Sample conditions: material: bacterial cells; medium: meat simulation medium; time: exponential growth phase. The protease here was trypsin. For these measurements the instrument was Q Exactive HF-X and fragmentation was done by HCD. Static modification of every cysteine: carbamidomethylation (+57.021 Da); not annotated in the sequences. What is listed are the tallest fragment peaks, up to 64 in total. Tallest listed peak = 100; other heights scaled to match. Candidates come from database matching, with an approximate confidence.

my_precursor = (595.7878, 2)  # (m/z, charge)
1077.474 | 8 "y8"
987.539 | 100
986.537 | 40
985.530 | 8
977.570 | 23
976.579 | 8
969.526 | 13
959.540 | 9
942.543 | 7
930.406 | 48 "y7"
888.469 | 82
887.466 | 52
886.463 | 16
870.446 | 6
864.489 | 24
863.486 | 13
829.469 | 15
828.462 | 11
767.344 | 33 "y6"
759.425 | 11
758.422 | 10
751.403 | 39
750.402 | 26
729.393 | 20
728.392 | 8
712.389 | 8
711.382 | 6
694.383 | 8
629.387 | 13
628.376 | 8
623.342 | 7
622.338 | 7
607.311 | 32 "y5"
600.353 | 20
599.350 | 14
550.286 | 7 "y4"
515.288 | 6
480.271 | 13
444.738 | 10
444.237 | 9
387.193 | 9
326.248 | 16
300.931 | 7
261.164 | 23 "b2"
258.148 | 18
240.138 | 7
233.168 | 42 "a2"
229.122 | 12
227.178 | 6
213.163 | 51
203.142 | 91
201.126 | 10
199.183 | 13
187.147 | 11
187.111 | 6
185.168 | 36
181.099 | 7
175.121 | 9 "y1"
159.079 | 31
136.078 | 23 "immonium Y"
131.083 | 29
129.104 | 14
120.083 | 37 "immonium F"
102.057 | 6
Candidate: LFYCGPMFR, 0.99
Mods: only the fixed ones | Calculated mass: 1189.5413 Da | Mass error: +16.6 ppm | Bonds covered: 6 of 8 | Protein: Histidine--tRNA ligase (hisS, A0A1D2L7L8) | Position in protein: 105-113
Likely also present: SAVEKIEEVLA, charge 2, m/z 594.34; its peaks: b2 159.079, y2 203.142, b3 258.148, b4 387.193, b5 515.288, b6 628.376, b8 886.463, b9 985.530